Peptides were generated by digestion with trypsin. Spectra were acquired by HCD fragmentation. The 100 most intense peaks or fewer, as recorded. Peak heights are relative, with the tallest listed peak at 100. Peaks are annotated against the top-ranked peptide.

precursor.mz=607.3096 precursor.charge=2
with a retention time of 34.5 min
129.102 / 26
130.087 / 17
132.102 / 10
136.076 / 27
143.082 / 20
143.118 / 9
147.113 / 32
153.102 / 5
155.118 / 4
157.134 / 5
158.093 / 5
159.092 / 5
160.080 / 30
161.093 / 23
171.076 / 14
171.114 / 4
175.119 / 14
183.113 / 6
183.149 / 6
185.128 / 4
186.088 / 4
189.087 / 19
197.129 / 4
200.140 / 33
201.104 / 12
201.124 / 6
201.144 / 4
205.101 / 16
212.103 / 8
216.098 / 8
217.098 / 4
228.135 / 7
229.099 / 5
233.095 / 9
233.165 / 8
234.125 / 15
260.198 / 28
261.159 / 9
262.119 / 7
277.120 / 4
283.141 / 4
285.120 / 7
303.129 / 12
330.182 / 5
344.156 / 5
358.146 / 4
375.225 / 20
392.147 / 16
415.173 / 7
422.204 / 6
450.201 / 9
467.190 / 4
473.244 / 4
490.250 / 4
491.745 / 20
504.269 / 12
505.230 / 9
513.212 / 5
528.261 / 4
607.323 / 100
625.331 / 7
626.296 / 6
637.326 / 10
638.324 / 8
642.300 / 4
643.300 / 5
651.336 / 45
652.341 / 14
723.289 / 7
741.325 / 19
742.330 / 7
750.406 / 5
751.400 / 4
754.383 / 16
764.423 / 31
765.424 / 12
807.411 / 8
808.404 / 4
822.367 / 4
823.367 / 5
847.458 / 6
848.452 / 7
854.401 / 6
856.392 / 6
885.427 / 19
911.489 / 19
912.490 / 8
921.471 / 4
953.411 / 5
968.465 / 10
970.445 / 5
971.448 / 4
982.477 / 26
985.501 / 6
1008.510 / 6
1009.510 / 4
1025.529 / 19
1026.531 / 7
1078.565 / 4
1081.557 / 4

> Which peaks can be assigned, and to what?
147.11 y1; 260.20 y2; 375.23 y3; 504.27 y4; 651.34 y5; 764.42 y6; 911.49 y7; 1025.53 y8; 189.09 b2; 303.13 b3; 450.20 b4; 129.10 y1-H2O; 130.09 y1-NH3; 1008.51 y8-NH3; 171.08 b2-H2O; 285.12 b3-H2O; 822.37 b7-NH3; 161.09 a2; 422.20 a4; 392.15 internal FED; 505.23 internal IFED; 652.34 y5 isotope; 765.42 y6 isotope; 912.49 y7 isotope; 1009.51 y8-NH3 isotope; 1026.53 y8 isotope

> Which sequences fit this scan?
STNFIFEDLK (confidence 99%)